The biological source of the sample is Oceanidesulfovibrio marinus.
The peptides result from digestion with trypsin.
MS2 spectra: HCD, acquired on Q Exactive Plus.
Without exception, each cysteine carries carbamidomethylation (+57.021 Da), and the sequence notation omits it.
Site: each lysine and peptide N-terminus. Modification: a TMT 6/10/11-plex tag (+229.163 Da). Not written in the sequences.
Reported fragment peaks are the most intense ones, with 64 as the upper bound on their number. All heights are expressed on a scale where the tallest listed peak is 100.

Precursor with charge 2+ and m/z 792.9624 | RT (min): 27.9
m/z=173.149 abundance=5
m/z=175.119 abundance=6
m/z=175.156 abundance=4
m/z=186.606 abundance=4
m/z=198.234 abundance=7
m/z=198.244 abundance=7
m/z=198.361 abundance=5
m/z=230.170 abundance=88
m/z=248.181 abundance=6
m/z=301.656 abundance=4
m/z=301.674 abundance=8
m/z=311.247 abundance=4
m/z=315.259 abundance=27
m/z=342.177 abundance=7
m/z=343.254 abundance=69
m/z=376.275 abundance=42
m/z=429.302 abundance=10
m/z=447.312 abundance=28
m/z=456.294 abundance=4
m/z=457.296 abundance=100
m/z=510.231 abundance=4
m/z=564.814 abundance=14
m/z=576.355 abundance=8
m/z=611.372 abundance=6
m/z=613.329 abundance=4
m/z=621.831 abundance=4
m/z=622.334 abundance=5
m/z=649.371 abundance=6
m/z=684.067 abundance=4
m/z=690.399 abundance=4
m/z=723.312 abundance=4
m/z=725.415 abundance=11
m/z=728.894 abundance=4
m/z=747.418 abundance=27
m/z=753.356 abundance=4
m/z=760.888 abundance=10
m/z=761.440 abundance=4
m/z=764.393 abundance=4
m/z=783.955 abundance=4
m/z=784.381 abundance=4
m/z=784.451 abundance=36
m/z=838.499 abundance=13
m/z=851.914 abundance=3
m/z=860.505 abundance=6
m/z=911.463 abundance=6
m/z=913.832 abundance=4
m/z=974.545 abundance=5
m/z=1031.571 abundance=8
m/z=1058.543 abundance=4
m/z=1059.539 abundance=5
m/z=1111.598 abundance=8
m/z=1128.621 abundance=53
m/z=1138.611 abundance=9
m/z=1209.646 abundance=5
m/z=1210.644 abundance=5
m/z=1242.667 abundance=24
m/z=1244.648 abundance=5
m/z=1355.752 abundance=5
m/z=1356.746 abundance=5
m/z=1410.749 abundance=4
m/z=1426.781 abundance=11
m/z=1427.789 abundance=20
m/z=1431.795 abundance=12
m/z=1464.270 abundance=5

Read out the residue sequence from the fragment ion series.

The neutral mass calculated from the precursor m/z 792.9624 and charge 2+ is 1583.910 Da.

y series, C-terminal residue first, counted from water plus a proton (19.018):
y1 376.275: +357.257 = K(+229.16)
y2 447.312: +71.037 = A
y3 576.355: +129.043 = E
y4 690.399: +114.044 = N
y5 747.418: +57.019 = G
y6 860.505: +113.087 = L/I
y7 974.545: +114.040 = N
y8 1031.571: +57.026 = G
y9 1128.621: +97.050 = P
y10 1242.667: +114.046 = N
From the last y ion to the whole peptide (MH+): 342.25 = L/I with the terminal +229.16

Reading the b ions from the N-terminus, with a proton (1.007) as the start:
b1 343.254: +342.247 = L/I with the terminal +229.16
b2 457.296: +114.042 = N
b4 611.372: +154.076 = possibly G + P (order not shown)
b5 725.415: +114.043 = N
b6 838.499: +113.084 = L/I
b? 1138.611: +300.112 = possibly H + Y, or N + W (order not shown)
b? 1209.646: +71.035 = A
Step from the final b ion to the whole peptide (MH+ - H2O): 357.26 = K(+229.16)

For the matched peptide, INPGNIGNEAK, the calculated mass is 1583.904 Da. The mass differences alone cannot distinguish L from I.

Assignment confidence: confident
Assignments: {"457.296": "b2+", "230.170": "tag ion", "343.254": "b1+", "1128.621": "y9+", "376.275": "y1+", "784.451": "precursor-NH3++", "447.312": "y2+", "315.259": "a1+", "747.418": "y5+", "1242.667": "y10+", "564.814": "y9++", "838.499": "b6+", "725.415": "b5+", "429.302": "a2+", "1138.611": "b9+", "576.355": "y3+", "1111.598": "y9-NH3+", "1031.571": "y8+", "342.177": "internal GNIG", "860.505": "y6+", "611.372": "b4+", "1210.644": "b10+ isotope", "1209.646": "b10+", "974.545": "y7+", "622.334": "y10++ isotope", "621.831": "y10++", "690.399": "y4+", "613.329": "y10-NH3++", "783.955": "precursor-H2O++"}